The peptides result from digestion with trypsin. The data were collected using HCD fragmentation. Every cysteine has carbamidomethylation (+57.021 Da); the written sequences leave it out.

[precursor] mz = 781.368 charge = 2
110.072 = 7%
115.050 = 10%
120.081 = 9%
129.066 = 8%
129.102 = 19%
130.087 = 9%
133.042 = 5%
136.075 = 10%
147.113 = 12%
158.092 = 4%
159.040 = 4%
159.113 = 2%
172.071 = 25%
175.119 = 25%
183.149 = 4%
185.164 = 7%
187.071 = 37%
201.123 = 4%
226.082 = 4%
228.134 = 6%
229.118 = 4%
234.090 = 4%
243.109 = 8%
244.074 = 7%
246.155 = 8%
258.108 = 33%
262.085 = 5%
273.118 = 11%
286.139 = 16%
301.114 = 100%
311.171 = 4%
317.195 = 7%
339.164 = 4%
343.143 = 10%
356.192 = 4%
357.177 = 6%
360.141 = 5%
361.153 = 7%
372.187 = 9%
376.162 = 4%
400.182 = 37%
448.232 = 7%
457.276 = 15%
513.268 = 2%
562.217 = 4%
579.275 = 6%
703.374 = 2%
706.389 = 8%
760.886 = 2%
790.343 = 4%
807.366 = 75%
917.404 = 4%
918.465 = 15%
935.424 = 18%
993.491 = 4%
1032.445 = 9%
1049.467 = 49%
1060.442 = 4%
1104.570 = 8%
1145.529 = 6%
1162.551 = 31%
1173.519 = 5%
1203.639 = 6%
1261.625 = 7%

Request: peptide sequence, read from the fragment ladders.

The 2+ precursor at m/z 781.368 corresponds to a neutral mass of 1560.721 Da.

The y ladder begins at 19.018 (water plus a proton) and is read from the C-terminus:
y1 175.119: +156.101 = R
y2 246.155: +71.036 = A
y3 317.195: +71.040 = A
y4 448.232: +131.037 = M
y5 579.275: +131.043 = M
y7 807.366: +228.091 = a gap that could be M + P, or N + N
y8 935.424: +128.058 = Q
y9 1049.467: +114.043 = N
y10 1162.551: +113.084 = L/I
y11 1261.625: +99.074 = V
Gap from the last y ion to MH+: 300.10 = a gap that could be H + Y, or N + W

With a proton (1.007) as the starting point, the b ladder from the N-terminus reads:
b ion 115.050: +114.043 = perhaps N, or G + G
b ion 172.071: +57.021 = G
b ion 301.114: +129.043 = E
b ion 400.182: +99.068 = V
b ion 513.268: +113.086 = L/I

What the steps support is (114.043 Da)GEVLNQ(228.091 Da)MMAAR; they leave the rest open. Any L could be I.

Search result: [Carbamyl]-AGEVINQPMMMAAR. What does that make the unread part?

[Carbamyl]-A accounts for the 114.043 gap (calc. 114.043).
PM accounts for the 228.091 gap (calc. 228.093).
Total: 1560.721 Da calculated, 1560.721 Da from the precursor.

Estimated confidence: confident
What each peak is:
* 175.12 = y1
* 246.16 = y2
* 317.20 = y3
* 448.23 = y4
* 579.28 = y5
* 807.37 = y7
* 935.42 = y8
* 1049.47 = y9
* 1162.55 = y10
* 1261.63 = y11
* 115.05 = b1
* 172.07 = b2
* 301.11 = b3
* 400.18 = b4
* 513.27 = b5
* 158.09 = y1-17
* 790.34 = y7-17
* 1032.45 = y9-17
* 1145.53 = y10-17
* 273.12 = a3
* 372.19 = a4
* 187.07 = internal-GE
* 201.12 = internal-EV-28
* 228.13 = internal-IN
* 229.12 = internal-EV
* 243.11 = internal-NQ
* 286.14 = internal-GEV
* 356.19 = internal-INQ
* 360.14 = internal-PMM
* 562.22 = internal-PMMMA